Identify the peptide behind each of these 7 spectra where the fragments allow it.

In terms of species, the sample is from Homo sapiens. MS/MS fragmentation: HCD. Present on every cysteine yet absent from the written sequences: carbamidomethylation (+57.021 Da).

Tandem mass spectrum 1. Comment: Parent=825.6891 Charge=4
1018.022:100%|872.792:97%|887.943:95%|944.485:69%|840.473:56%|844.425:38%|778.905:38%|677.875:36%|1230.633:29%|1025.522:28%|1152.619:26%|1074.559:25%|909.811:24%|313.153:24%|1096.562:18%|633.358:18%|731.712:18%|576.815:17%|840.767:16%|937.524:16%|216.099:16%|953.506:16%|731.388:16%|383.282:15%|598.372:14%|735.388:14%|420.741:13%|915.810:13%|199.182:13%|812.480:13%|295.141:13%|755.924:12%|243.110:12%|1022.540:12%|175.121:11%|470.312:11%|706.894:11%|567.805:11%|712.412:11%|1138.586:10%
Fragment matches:
y1 175.121
y11++ 677.875
y12++ 735.388
y13++ 778.905
y14++ 844.425
y15++ 887.943
y16++ 944.485
y17++ 1018.022
y18++ 1074.559
y19++ 1138.586
b3 383.282
b4 470.312
b5 598.372
b6 712.412
b7 840.473
b7++ 420.741
b8 937.524
b10 1152.619
b10++ 576.815
b11++ 633.358
b12++ 706.894
b21++ 1230.633
b10-H2O++ 567.805
a7 812.480
internal SQ 216.099
internal QN 243.110
internal QPS-H2O 295.141
internal QPS 313.153
Interpretation: RLLSQNQPSQIFLSMSDNFRPVQPLNNR - secure
Molecular formula: C143H231N45O43S
Protein's organism: Homo sapiens
Residues the ladder does not order: R1-L3, N18-P21, V22-N27

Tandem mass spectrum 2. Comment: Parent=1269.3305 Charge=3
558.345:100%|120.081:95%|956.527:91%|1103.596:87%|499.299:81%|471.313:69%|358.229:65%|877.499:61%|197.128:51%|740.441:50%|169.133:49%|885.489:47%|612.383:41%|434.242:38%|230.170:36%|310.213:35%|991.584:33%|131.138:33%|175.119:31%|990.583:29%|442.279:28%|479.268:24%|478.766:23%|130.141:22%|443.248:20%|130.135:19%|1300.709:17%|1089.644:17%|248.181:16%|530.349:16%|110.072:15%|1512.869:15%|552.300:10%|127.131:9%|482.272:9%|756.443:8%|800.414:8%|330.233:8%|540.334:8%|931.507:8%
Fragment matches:
y1 175.119
y4 442.279
y5 499.299
y6 612.383
y7 740.441
y8 877.499
y9 990.583
y10 1089.644
y5-NH3 482.272
internal PVL 310.213
immonium H 110.072
immonium F 120.081
y9 isotope 991.584
Interpretation: TKQLSPTEAFPVLVGDM[Oxidation]DNSGSLNAQVIHQLGPGLR - probable
Molecular formula: C165H269N47O54S
Protein's organism: Homo sapiens
Residues the ladder does not order: T1-Q26, P33-L35

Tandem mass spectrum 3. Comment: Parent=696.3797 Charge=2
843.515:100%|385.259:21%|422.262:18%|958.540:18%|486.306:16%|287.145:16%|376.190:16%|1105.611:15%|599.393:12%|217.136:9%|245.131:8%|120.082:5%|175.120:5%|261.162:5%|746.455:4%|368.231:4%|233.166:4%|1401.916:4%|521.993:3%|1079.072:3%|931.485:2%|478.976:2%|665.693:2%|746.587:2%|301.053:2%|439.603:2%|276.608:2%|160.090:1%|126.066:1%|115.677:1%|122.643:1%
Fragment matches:
y1 175.120
y3 385.259
y4 486.306
y5 599.393
y6 746.455
y7 843.515
y7++ 422.262
y8 958.540
y9 1105.611
b2 287.145
y3-NH3 368.231
internal PF-CO 217.136
internal IF-CO 233.166
internal PF 245.131
internal IF 261.162
internal IFD 376.190
immonium F 120.082
Interpretation: [Acetyl]-MIFDPFLTPLR - secure
Molecular formula: C67H102N14O16S
Protein's organism: Homo sapiens
Residues the ladder does not order: M1-I2, P9-L10

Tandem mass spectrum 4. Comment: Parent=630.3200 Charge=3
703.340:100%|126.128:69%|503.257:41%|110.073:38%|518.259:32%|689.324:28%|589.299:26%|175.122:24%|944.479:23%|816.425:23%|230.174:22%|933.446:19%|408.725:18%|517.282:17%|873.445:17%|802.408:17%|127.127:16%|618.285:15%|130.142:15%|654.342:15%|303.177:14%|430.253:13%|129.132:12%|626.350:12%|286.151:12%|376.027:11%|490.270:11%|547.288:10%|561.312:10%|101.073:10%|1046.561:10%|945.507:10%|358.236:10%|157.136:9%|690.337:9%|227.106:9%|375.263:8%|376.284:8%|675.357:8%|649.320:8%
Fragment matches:
y1 175.122
y2 303.177
y4 503.257
y5 618.285
y6 689.324
y7 802.408
y8 873.445
y9 944.479
b7++ 408.725
y2-NH3 286.151
Interpretation: KKQCASLQ[Deamidated]AAIADAEQR - favoured; KKQCASLQAAIADAEQR isolated at M+1 - outside chance; KKQ[Deamidated]CASLQAAIADAEQR - outside chance
Protein's organism: Homo sapiens

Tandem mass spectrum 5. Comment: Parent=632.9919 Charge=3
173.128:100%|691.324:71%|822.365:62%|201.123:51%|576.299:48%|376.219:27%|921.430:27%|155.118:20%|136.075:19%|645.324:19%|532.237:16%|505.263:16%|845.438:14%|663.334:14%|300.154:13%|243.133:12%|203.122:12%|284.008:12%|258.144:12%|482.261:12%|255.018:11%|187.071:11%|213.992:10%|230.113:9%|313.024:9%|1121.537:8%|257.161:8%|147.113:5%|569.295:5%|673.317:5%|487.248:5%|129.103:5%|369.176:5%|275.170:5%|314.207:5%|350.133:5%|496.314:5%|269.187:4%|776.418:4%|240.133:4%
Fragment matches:
y1 147.113
y2 275.170
y3 376.219
y4 505.263
y5 576.299
y6 691.324
y7 822.365
y8 921.430
b2 201.123
b3 314.207
b6 663.334
b7 776.418
y1-H2O 129.103
y2-H2O 257.161
y2-NH3 258.144
y4-H2O 487.248
y6-H2O 673.317
b5-H2O 482.261
b6-H2O 645.324
b8-H2O 845.438
a2 173.128
internal EG 187.071
internal TQ 230.113
internal IE 243.133
internal IEG 300.154
internal EGY 350.133
immonium Y 136.075
Interpretation: SLIEGYISIVMDAETQK - secure
Molecular formula: C83H137N19O29S
Protein's organism: Homo sapiens
Residues the ladder does not order: S1-L2, E4-Y6, S8-I9

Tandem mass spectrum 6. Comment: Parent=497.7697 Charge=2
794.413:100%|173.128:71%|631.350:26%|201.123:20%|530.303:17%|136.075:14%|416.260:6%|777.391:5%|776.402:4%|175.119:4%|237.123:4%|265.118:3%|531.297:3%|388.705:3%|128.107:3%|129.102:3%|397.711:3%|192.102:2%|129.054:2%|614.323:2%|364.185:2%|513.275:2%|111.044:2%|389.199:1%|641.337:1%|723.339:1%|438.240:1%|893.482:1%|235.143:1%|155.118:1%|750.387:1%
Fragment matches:
y1 175.119
y4 416.260
y5 530.303
y6 631.350
y7 794.413
y7++ 397.711
y8 893.482
b2 201.123
b3 364.185
y5-NH3 513.275
y6-NH3 614.323
y7-H2O 776.402
y7-NH3 777.391
y7-H2O++ 388.705
y7-NH3++ 389.199
y8-H2O++ 438.240
a2 173.128
internal YT-CO 237.123
internal YT 265.118
immonium Y 136.075
Interpretation: TVYTNGAIR - secure
Molecular formula: C43H71N13O14
Protein's organism: Homo sapiens
Residues the ladder does not order: G6-I8

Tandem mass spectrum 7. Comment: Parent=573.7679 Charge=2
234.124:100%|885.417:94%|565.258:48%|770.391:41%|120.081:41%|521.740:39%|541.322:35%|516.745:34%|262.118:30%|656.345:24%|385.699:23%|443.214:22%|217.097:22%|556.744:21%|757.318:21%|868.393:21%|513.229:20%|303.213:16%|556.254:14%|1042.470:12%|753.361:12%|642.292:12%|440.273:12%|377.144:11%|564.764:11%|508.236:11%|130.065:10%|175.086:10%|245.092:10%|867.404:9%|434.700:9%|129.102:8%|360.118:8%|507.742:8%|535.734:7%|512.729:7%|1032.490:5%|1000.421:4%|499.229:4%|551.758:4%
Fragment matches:
y2 303.213
y3 440.273
y4 541.322
y5 656.345
y6 770.391
y6++ 385.699
y7 885.417
y7++ 443.214
y8 1032.490
y8++ 516.745
b2 262.118
b3 377.144
b8 1000.421
y1-H2O 129.102
y6-NH3 753.361
y7-H2O 867.404
y7-NH3 868.393
y7-NH3++ 434.700
y8-H2O++ 507.742
y8-NH3++ 508.236
b2-NH3 245.092
b3-NH3 360.118
a2 234.124
precursor-H2O++ 564.764
precursor-NH3++ 565.258
immonium F 120.081
Interpretation: NFDNDTHRK - secure
Molecular formula: C47H71N17O17
Protein's organism: Homo sapiens
Residues the ladder does not order: none